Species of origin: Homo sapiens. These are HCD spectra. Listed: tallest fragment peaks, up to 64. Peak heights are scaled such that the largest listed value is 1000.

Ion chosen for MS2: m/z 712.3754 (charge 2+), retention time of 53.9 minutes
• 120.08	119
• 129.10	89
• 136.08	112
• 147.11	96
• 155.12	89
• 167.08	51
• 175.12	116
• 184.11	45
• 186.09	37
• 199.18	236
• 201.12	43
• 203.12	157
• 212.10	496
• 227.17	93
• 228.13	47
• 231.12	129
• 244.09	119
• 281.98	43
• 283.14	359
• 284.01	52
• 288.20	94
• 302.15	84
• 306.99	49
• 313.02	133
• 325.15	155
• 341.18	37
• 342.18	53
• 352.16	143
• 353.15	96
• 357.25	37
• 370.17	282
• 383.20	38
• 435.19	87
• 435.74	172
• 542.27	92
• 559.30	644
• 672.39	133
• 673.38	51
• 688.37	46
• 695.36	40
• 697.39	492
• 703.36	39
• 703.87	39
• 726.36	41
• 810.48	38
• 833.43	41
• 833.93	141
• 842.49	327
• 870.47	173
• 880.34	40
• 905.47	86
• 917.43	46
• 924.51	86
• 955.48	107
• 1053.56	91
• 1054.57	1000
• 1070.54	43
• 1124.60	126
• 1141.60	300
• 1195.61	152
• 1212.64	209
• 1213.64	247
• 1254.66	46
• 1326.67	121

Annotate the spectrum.
175.12 y1, 184.11 a2, 186.09 internal NA, 199.18 internal LI-CO, 212.10 b2, 227.17 internal LI, 283.14 b3, 342.18 a4, 352.16 b4-H2O, 353.15 b4-NH3, 370.17 b4, 383.20 internal PDGL, 542.27 y4-NH3, 559.30 y4, 672.39 y5, 842.49 y7, 1054.57 y9, 1141.60 y10, 1195.61 y11-NH3, 1212.64 y11, 1213.64 y11 isotope

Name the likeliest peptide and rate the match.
{"PNASPDGLIPWTR": 0.99}

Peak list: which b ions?
b2, b3 and b4.

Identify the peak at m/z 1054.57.
m/z 1054.57: y9, the last 9 residues (PDGLIPWTR), charge 1+.

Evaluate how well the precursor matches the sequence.
Error +7.5 ppm vs. calculated m/z 712.3701.

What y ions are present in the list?
y1, y4, y5, y7, y9, y10 and y11.